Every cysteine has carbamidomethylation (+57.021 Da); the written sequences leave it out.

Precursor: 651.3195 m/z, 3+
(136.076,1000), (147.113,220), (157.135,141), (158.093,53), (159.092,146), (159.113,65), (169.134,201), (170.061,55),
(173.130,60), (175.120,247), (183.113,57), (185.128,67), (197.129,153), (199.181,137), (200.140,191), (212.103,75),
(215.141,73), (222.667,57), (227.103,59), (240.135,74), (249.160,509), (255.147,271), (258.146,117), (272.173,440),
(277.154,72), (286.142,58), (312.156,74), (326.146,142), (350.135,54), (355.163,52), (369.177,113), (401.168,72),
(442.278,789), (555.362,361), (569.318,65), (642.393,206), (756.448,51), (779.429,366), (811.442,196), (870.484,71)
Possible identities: {"N(+0.98)GLDQPNNLDNNSLGLPR": "good"}
PTMs: deamidation on N1; Molecular formula: C80H130N26O31; Monoisotopic mass: 1950.9395 Da; Order taken from the database: N1-L3, Q5-D10, G15-L16
Labelled peaks:
(136.076,1000) = ?, (147.113,220) = ?, (157.135,141) = ?, (158.093,53) = y1-NH3, (159.092,146) = ?, (159.113,65) = ?, (169.134,201) = ?, (170.061,55) = ?,
(173.130,60) = ?, (175.120,247) = y1, (183.113,57) = ?, (185.128,67) = ?, (197.129,153) = ?, (199.181,137) = ?, (200.140,191) = ?, (212.103,75) = ?,
(215.141,73) = ?, (222.667,57) = ?, (227.103,59) = ?, (240.135,74) = ?, (249.160,509) = ?, (255.147,271) = y2-NH3, (258.146,117) = a3, (272.173,440) = y2,
(277.154,72) = ?, (286.142,58) = b3, (312.156,74) = ?, (326.146,142) = int. PNN, (350.135,54) = ?, (355.163,52) = ?, (369.177,113) = ?, (401.168,72) = b4,
(442.278,789) = y4, (555.362,361) = y5, (569.318,65) = ?, (642.393,206) = y6, (756.448,51) = y7, (779.429,366) = ?, (811.442,196) = ?, (870.484,71) = y8

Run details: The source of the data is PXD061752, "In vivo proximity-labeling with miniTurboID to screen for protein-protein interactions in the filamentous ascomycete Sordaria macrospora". Species: Sordaria macrospora. Experimental condition: material: mycelium, biotin affinity-enriched proteins; medium: Biomalt maize medium. Protease for the digest: trypsin. Instrument of acquisition: Q Exactive HF. Note that fragments of known charge are reported as if singly charged.